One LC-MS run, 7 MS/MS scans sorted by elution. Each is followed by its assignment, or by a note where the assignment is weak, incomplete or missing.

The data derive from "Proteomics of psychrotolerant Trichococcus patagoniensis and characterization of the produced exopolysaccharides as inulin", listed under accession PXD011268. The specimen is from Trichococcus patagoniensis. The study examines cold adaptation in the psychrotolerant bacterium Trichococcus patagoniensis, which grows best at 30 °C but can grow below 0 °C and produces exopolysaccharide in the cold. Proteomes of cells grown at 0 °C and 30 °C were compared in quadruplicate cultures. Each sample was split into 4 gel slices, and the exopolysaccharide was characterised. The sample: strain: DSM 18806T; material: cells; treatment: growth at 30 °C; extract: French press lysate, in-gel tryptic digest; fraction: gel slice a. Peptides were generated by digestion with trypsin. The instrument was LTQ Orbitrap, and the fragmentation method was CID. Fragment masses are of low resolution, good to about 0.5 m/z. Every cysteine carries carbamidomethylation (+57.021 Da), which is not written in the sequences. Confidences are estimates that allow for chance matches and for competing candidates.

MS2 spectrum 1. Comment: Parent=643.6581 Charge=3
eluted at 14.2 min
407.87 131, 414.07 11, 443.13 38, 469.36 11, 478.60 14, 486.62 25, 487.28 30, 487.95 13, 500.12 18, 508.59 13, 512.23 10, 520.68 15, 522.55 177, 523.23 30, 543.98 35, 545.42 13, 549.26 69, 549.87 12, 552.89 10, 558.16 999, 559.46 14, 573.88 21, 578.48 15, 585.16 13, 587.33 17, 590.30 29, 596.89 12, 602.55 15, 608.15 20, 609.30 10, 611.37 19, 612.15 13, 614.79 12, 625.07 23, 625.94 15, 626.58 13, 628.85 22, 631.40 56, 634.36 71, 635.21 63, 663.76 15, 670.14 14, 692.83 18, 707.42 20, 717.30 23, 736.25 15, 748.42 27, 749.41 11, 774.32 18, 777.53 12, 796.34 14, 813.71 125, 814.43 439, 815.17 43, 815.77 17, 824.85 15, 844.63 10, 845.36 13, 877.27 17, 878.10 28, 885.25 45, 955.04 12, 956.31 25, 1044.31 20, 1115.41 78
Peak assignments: b13++ 558.16, y7 814.43, b12++ 522.55, y7++ 407.87, b18++ 813.71, b13 1115.41, b13-H2O++ 549.26, y8 885.25, y8++ 443.13, b11++ 487.28, b7 590.30, b19++ 878.10, b17-H2O++ 748.42, y9 956.31, y6 717.30
Candidates:
- AHAPAAAPSAQAAPN[+0.9840]GEIQR (0.98)
Modified residues: deamidation on N15
Mass error: +1.3 ppm
Intensity explained: 70%
Protein match: DNA-directed DNA polymerase (C8U37_11627, A0A2T5IFR8)
Precursor neutral mass: 1927.952 Da
Stretches of unproven order: A1-A7, P8-Q11, N15-I18

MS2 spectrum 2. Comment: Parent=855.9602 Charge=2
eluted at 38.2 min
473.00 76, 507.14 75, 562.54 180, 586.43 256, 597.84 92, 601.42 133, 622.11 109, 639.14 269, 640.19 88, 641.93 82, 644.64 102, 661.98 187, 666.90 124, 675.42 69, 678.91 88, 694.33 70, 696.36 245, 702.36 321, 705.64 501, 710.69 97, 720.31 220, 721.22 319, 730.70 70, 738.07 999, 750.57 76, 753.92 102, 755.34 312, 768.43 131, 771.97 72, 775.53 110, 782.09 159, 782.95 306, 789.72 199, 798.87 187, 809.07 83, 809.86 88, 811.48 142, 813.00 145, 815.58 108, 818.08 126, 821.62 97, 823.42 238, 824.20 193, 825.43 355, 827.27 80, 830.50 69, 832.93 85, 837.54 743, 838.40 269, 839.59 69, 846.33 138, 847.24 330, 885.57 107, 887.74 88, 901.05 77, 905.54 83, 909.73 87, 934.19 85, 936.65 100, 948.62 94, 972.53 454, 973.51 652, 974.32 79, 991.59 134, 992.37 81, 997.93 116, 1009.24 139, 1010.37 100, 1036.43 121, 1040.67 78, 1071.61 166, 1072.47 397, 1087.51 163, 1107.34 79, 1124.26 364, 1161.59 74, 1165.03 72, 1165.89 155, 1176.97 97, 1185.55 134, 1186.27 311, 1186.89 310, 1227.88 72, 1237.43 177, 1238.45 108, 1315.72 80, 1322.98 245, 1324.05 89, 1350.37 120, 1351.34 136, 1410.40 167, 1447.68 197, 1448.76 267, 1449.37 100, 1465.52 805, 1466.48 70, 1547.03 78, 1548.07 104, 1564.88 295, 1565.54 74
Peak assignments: b7 738.07, b14 1465.52, y9 973.51, y13++ 705.64, y10 1072.47, b11 1124.26, b8 825.43, parent-H2O++ 847.24, y6 702.36, b7-NH3 721.22, y14++ 755.34, y11 1186.27, b15++ 782.95, b6 639.14, b7-H2O 720.31, y15++ 798.87, b12 1237.43, b10 1009.24, b13 1350.37, b6-NH3 622.11, y7 815.58, b12 M+1 1238.45, b10 M+1 1010.37, b6 M+1 640.19, y9 M+1 974.32, b11-NH3 1107.34, b5-H2O 507.14, b14 M+1 1466.48
Candidates:
- NSVSHNVSALDLLN[+0.9840]VK (0.95)
Modified residues: deamidation on N14
Mass error: +6.4 ppm
Intensity explained: 44%
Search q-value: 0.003
Protein match: Aldehyde-alcohol dehydrogenase (C8U37_1337, A0A2T5I843)
Precursor neutral mass: 1709.906 Da
Stretches of unproven order: S4-H5

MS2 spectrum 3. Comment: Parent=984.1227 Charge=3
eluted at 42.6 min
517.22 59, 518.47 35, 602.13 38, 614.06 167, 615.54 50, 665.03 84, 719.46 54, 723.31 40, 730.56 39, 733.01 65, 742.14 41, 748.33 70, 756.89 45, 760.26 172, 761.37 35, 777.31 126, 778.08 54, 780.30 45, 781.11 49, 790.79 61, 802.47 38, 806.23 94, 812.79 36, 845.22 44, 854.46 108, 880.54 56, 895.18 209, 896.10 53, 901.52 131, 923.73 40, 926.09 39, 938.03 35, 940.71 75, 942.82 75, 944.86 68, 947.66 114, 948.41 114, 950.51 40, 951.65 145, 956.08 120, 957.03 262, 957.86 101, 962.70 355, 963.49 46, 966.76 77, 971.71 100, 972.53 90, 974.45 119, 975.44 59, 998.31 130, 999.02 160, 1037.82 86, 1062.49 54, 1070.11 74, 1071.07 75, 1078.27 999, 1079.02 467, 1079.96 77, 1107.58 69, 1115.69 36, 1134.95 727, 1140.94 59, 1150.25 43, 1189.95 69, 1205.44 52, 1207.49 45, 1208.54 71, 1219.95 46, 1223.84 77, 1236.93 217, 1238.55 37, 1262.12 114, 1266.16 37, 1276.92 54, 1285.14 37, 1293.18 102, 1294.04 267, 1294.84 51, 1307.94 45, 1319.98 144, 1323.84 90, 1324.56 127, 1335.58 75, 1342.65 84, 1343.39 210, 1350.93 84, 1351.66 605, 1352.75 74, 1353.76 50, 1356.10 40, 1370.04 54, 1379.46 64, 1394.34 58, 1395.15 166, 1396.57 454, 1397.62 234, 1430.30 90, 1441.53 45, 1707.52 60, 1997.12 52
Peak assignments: none
Candidates: not identified
Precursor neutral mass: 2949.346 Da

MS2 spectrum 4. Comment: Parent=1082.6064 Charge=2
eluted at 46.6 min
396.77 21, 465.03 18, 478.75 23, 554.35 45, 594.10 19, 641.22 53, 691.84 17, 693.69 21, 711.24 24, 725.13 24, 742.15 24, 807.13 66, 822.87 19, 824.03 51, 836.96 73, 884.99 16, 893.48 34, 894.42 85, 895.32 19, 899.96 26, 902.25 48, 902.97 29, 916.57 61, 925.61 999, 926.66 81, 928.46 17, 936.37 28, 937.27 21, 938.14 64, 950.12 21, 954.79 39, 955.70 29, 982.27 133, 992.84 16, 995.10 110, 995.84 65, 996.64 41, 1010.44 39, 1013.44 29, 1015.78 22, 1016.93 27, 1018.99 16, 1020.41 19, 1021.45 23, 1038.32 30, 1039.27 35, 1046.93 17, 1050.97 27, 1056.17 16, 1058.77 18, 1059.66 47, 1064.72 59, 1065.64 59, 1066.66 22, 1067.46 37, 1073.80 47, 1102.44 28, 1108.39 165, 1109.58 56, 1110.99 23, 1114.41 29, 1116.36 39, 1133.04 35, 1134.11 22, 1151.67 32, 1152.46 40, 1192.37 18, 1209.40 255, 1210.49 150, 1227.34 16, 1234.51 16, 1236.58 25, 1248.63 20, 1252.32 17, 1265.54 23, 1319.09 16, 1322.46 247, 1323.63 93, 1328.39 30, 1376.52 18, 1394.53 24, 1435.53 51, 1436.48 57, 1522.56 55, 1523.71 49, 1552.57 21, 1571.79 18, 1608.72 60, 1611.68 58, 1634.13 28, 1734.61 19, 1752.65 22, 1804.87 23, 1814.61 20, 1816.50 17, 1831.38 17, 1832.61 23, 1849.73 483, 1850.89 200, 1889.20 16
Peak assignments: y17++ 925.61, y17 1849.73, y11 1209.40, y12 1322.46, y17 M+1 1850.89, y10 1108.39, y11 M+1 1210.49, y18++ 982.27, y9 995.10, y12 M+1 1323.63, y8 894.42, y7 807.13, b9-NH3 938.14, y10 M+1 1109.58, y14 1522.56, y13 1435.53, b8-H2O 824.03, y14 M+1 1523.71, b11-NH3 1152.46, b10-NH3 1039.27, b10-H2O 1038.32, b7-H2O 711.24, y16 1752.65, b15-H2O 1552.57, b17-H2O 1814.61, y8 M+1 895.32, y5 594.10
Candidates:
- NSIPTT[+27.9949]SILTITSNVVYGKK (0.40)
- NSIPT[+27.9949]TSILTITSNVVYGKK (0.30)
- NSIPTTS[+27.9949]ILTITSNVVYGKK (0.20)
Positional isomers that this scan does not fully resolve.
Protein match: Formate acetyltransferase (C8U37_10827, A0A2T5IKY9)
Precursor neutral mass: 2163.198 Da

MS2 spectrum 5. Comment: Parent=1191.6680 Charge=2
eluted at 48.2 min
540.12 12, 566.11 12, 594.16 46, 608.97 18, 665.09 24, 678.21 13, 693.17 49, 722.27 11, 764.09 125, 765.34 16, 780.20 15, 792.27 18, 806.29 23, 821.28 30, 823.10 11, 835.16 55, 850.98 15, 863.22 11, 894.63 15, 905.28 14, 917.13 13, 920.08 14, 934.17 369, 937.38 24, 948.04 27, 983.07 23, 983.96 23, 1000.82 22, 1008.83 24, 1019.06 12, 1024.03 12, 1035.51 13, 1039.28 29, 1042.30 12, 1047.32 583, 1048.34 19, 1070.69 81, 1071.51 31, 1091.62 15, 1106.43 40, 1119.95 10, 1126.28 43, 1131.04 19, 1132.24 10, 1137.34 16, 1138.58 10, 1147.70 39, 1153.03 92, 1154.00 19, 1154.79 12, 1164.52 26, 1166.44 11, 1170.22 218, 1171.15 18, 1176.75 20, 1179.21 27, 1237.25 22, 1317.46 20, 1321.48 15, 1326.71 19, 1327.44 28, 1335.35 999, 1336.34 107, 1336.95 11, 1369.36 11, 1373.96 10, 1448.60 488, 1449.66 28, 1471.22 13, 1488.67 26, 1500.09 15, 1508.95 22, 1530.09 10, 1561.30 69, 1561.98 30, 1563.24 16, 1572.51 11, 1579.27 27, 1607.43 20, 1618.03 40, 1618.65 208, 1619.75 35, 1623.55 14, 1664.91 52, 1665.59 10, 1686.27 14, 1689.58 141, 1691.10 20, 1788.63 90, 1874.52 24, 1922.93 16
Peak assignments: y12 1335.35, b12 1047.32, y13 1448.60, b11 934.17, y15 1618.65, y16 1689.58, b9 764.09, y12 M+1 1336.34, y17 1788.63, y21++ 1070.69, b8 693.17, b7 594.16, b13-H2O 1126.28, y22++ 1106.43, y15 M+1 1619.75, b10 821.28, y13 M+1 1449.66, b16 1488.67, a8 665.09, b12 M+1 1048.34
Candidates:
- VAAPVGVVAGIIPTT[+27.9949]NPTSTTIFK (0.50)
- VAAPVGVVAGIIPT[+27.9949]TNPTSTTIFK (0.35)
Positional isomers that this scan does not fully resolve.
Protein match: Aldehyde-alcohol dehydrogenase (C8U37_1337, A0A2T5I843)
Precursor neutral mass: 2381.321 Da

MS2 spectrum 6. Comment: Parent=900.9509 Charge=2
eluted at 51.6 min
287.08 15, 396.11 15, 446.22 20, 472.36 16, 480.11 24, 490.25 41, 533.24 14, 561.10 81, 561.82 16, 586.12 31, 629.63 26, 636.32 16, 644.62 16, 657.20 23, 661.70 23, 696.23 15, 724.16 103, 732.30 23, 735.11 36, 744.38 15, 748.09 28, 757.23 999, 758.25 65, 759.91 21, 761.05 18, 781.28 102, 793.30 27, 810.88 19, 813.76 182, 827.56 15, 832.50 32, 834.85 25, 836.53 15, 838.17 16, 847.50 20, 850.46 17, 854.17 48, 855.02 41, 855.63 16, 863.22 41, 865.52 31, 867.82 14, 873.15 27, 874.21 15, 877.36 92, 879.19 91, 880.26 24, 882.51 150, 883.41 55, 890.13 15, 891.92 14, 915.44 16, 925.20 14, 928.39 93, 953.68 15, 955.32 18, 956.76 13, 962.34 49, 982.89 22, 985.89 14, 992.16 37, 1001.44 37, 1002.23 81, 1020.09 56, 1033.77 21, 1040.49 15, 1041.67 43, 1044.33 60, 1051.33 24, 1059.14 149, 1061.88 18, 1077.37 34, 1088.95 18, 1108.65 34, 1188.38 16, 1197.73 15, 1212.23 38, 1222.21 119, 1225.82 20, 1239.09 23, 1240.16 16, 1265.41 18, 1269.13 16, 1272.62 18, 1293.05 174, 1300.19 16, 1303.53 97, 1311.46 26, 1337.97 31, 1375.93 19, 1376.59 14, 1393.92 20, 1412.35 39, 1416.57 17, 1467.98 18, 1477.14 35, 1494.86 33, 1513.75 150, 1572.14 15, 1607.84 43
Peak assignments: y13++ 757.23, y14++ 813.76, y13 or b14 1513.75, y9 or b10-H2O 1059.14, b11-H2O 1222.21, y6 or b7-H2O 724.16, y7 781.28, y11 1303.53, y8 928.39, y5 561.10, b9-H2O 1002.23, y4 490.25, b13 1412.35, b10 1077.37, b8 873.15, b12 1311.46, b5-H2O 480.11, b8 M+1 874.21
Candidates:
- SSIPLS[+27.9949]EMFGYATTLR (0.90)
Modified residues: formylation on S6
Mass error: +6.0 ppm
Intensity explained: 50%
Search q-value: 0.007
Protein match: Elongation factor G (fusA, A0A2T5IP98)
Precursor neutral mass: 1799.887 Da
Stretches of unproven order: P4-L5, S6-M8, T14-R16

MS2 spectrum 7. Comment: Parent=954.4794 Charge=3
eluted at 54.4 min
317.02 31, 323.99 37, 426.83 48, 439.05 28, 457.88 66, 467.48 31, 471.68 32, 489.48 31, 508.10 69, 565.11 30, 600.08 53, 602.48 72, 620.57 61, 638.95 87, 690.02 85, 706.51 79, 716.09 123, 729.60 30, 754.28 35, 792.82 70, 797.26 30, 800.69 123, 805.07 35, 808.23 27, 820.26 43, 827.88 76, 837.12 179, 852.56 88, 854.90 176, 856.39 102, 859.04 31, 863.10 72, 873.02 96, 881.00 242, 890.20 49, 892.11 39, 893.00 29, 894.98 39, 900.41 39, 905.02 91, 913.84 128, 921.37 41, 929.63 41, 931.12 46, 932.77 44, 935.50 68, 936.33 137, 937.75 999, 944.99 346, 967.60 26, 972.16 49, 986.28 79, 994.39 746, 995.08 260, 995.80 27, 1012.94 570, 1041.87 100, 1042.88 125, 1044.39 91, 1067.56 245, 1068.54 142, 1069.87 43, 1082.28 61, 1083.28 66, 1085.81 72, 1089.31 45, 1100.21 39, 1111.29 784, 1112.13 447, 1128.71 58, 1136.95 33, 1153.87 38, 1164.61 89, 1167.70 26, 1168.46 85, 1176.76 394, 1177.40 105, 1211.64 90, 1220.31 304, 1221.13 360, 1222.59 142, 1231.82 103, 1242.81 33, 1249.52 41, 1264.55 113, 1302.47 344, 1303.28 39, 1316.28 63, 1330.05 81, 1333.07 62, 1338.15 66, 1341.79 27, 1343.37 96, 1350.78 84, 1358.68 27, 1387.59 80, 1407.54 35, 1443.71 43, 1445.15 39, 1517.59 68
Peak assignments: y22++ 1221.13, y23++ 1302.47, y18++ 995.08, y16++ 881.00, b17++ 913.84, y21++ 1177.40, b16++ 856.39, b17-H2O++ 905.02, y25++ 1387.59, b5 508.10, y24++ 1338.15
Candidates:
- SVAYSMSFLN[+0.9840]PEATLVDEDINKAFAK (0.75)
- SVAYSMSFLNPEATLVDEDINKAFAK as its M+1 isotope (0.10)
The 1 Da shift has two readings: isotope or deamidation.
Protein match: Phenylalanine--tRNA ligase beta subunit (pheT, A0A2T5IKM8)
Precursor neutral mass: 2860.416 Da